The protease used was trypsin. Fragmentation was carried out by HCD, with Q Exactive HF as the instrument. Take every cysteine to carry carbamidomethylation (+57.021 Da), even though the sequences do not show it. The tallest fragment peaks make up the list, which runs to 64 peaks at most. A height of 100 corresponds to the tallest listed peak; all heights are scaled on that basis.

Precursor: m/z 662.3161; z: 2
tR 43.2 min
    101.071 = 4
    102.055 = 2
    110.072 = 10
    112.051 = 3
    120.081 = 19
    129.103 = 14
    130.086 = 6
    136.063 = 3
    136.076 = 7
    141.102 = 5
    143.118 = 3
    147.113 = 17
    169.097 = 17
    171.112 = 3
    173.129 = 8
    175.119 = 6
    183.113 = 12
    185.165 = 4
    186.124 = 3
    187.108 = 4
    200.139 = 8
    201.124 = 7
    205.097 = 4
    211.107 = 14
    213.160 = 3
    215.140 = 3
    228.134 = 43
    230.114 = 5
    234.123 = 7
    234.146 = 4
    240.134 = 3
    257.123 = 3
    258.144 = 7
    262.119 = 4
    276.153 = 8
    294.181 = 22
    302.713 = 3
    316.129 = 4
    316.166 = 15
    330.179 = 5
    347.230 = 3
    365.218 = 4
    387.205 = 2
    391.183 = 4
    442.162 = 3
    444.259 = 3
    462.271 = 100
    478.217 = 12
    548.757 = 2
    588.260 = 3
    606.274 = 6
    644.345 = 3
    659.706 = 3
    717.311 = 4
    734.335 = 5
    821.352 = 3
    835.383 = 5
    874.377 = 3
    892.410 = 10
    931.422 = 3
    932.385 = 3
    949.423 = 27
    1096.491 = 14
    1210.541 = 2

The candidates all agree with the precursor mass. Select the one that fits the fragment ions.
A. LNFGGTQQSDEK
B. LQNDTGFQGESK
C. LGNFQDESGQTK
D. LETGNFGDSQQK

A = LNFGGTQQSDEK. Ion matches (b and y): 13 for A, 3 for B, 4 for C and 2 for D.

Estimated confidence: 0.99
Annotated peaks:
y1+: 147.11
y2+: 276.15
y3+: 391.18
y4+: 478.22
y5+: 606.27
y6+: 734.34
y7+: 835.38
y8+: 892.41
y9+: 949.42
y10+: 1096.49
y10++: 548.76
y11+: 1210.54
b2+: 228.13
y1-H2O+: 129.10
y1-NH3+: 130.09
y2-H2O+: 258.14
y5-H2O+: 588.26
y6-NH3+: 717.31
y9-H2O+: 931.42
y9-NH3+: 932.39
b2-NH3+: 211.11
a2+: 200.14
internal FG: 205.10
internal TQ: 230.11
internal NF-CO: 234.12
internal QQ: 257.12
internal NF: 262.12
imm(Q): 101.07
imm(E): 102.06
imm(F): 120.08